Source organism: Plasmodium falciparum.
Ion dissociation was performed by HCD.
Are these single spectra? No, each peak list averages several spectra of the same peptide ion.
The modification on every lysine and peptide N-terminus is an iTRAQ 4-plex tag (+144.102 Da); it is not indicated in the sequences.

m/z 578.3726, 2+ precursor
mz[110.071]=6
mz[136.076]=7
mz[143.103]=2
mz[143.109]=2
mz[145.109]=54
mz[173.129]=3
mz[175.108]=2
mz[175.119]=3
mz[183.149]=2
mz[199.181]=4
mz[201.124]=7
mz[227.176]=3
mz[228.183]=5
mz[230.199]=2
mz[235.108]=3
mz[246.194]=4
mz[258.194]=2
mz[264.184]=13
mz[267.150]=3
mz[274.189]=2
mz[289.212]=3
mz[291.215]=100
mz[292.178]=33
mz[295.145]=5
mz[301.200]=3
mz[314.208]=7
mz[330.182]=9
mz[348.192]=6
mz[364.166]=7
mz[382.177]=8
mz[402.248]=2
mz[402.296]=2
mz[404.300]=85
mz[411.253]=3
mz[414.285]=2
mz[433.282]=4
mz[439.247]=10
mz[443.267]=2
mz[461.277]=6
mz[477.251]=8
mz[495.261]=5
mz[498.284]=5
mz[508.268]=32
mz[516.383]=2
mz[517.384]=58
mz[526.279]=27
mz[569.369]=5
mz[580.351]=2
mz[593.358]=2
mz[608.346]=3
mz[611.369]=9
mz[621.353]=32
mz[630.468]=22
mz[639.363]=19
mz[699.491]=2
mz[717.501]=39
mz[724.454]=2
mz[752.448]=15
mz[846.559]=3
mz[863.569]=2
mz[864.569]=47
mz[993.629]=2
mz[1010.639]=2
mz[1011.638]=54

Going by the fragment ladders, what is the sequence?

A precursor at m/z 578.3726 with charge 2+ means a neutral mass of 1154.731 Da.

Reading from the C-terminal end, the y series starts at water plus a proton (19.018):
y1 291.215: +272.197 = K(+144.10)
y2 404.300: +113.085 = L/I
y3 517.384: +113.084 = L/I
y4 630.468: +113.084 = L/I
y5 717.501: +87.033 = S
y6 864.569: +147.068 = F
End of the y ladder to MH+: 291.17 = F with the terminal +144.10

b fragments, read from the N-terminus, starting with one proton (1.007):
b1 292.178: +291.171 = F with the terminal +144.10
b2 439.247: +147.069 = F
b3 526.279: +87.032 = S
b4 639.363: +113.084 = L/I
b5 752.448: +113.085 = L/I
Subtract the last b ion from the whole peptide (MH+, less water): 385.28 = possibly K(+144.10) + L/I (order not shown)

The matching sequence is FFSILLK, which has a calculated mass of 1154.731 Da. The mass differences alone cannot distinguish L from I.

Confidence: 99%
Annotated peaks: 145.109 = cleaved tag, 173.129 = internal SI-CO, 199.181 = internal IL-CO, 201.124 = internal SI, 227.176 = internal IL, 235.108 = internal FS, 264.184 = a(1), 274.189 = y(1)-NH3, 291.215 = y(1), 292.178 = b(1), 314.208 = internal SIL, 330.182 = internal FSI-H2O, 348.192 = internal FSI, 404.300 = y(2), 411.253 = a(2), 439.247 = b(2), 461.277 = internal FSIL, 498.284 = a(3), 508.268 = b(3)-H2O, 517.384 = y(3), 526.279 = b(3), 569.369 = prec-H2O^2+, 611.369 = a(4), 621.353 = b(4)-H2O, 630.468 = y(4), 639.363 = b(4), 699.491 = y(5)-H2O, 717.501 = y(5), 724.454 = a(5), 752.448 = b(5), 846.559 = y(6)-H2O, 864.569 = y(6)